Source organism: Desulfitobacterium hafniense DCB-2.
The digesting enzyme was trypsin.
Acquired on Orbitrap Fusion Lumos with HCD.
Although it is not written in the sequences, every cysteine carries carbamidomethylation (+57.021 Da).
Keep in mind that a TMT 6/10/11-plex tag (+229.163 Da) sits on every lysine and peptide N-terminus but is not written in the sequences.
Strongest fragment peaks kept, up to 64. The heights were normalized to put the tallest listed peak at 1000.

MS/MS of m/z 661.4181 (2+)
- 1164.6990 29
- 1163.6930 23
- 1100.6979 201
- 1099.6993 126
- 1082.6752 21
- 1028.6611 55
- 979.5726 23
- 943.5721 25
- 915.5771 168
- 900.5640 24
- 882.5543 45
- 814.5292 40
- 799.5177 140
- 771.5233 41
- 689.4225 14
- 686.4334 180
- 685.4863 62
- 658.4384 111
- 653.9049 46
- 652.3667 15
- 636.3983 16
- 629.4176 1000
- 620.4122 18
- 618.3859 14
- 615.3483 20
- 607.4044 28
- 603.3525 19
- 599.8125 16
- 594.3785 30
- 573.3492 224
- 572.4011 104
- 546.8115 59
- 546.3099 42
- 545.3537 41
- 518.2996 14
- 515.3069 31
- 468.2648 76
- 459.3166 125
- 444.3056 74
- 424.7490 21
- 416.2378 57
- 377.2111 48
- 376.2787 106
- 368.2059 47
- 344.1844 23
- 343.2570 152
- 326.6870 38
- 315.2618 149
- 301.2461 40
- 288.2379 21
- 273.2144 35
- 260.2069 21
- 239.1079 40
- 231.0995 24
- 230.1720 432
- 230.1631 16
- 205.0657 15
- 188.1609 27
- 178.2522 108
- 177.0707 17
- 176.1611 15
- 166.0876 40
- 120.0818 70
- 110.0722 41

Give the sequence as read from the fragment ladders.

Charge 2+ and m/z 661.4181 put the neutral mass of the precursor at 1320.822 Da.

y ions, from the C-terminus, starting at water plus a proton (19.018):
y1 376.2787: +357.2609 = K(+229.16)
y3 636.3983: +260.1196 = a gap that could be L/I + M(+15.99), or P + Y
y? 979.5726: +343.1743 = a stretch that the mass alone does not identify
Whole peptide (MH+) minus the last y ion: 342.26 = L/I with the terminal +229.16

The b-ion series, read from the N-terminus, with a start of 1.007 (one proton):
b1 343.2570: +342.2497 = L/I with the terminal +229.16
b2 444.3056: +101.0486 = T
b3 573.3492: +129.0436 = E
b4 686.4334: +113.0842 = L/I
b5 799.5177: +113.0843 = L/I
Last b ion to whole peptide (MH+, less water): 504.30 = a gap that could be K(+229.16) + M(+15.99)

Across the two ladders, b 799.5177 to the complement of y 376.2787: 147.04 = M(+15.99)

The match is ITEILM(ox)K (calculated mass 1320.809 Da). The mass differences alone cannot distinguish L from I.

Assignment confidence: very strong, 99%
Peaks accounted for: cleaved tag = 230.1720 | a1+ = 315.2618 | b1+ = 343.2570 | int(TEI) = 344.1844 | y1+ = 376.2787 | b2+ = 444.3056 | y2-CH4SO+ = 459.3166 | a3+ = 545.3537 | y3-CH4SO+ = 572.4011 | b3+ = 573.3492 | y3-H2O+ = 618.3859 | parent-CH4SO++ = 629.4176 | y3+ = 636.3983 | a4+ = 658.4384 | y4-CH4SO+ = 685.4863 | b4+ = 686.4334 | a5+ = 771.5233 | b5+ = 799.5177 | y5-CH4SO+ = 814.5292 | b6-CH4SO+ = 882.5543 | y6-CH4SO+ = 915.5771 | y6+ = 979.5726